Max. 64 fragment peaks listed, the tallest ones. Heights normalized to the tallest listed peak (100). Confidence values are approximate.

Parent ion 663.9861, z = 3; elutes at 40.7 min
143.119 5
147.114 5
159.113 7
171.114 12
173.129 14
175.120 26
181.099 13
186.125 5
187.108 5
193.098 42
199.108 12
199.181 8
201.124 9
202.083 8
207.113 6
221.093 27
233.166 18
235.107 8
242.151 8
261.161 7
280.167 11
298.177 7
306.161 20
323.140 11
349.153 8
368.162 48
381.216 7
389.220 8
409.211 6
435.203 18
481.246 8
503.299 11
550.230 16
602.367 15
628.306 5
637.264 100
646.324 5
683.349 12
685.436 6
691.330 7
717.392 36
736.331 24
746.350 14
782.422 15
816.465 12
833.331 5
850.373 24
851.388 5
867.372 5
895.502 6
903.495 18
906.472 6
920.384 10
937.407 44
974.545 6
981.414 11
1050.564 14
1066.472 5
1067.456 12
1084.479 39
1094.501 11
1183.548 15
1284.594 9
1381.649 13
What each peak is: 175.120 = y1 +R | 306.161 = y2 +M | 435.203 = y3 +E | 550.230 = y4 +D | 637.264 = y5 +S | 736.331 = y6 +V | 850.373 = y7 +N | 937.407 = y8 +S | 1084.479 = y9 +F | 1183.548 = y10 +V | 1284.594 = y11 +T | 1381.649 = y12 +P | 691.330 = y12^2 | 221.093 = b2 +GY | 368.162 = b3 +F | 481.246 = b4 +I | 906.472 = b8 | 920.384 = y8-NH3 | 1066.472 = y9-H2O | 1067.456 = y9-NH3 | 746.350 = y13-H2O^2 | 193.098 = a2 | 159.113 = internal VS-CO | 171.114 = internal PT-CO | 173.129 = internal TV-CO | 181.099 = internal PT-H2O | 187.108 = internal VS | 199.108 = internal PT | 201.124 = internal TV | 202.083 = internal SN | 207.113 = internal FS-CO | 233.166 = internal FI-CO | 235.107 = internal FS | 242.151 = internal IQ | 261.161 = internal FI | 280.167 = internal PTV-H2O | 298.177 = internal PTV | 349.153 = internal FSN | 389.220 = internal FIQ | 646.324 = internal PTVFSN
Peptide call: GYFIQPTVFSNVSDEMR
Confidence: 99%
Chemical formula: C89H132N22O28S
Theoretical neutral mass: 1988.9302 Da
Mass error: +3.1 ppm
Share of listed intensity explained: 74%
Bonds covered: 15 of 16
Observed mass: 1988.936 Da
Stretches of unproven order: G1-Y2

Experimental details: Sample: Equus caballus. Sample conditions: material: airway mucus from bronchoalveolar lavage fluid; extract: Alcian Blue precipitated mucus pellet, FASP tryptic digest. The proteins were cleaved with trypsin. Tandem mass spectra were obtained on Q Exactive HF by means of HCD fragmentation.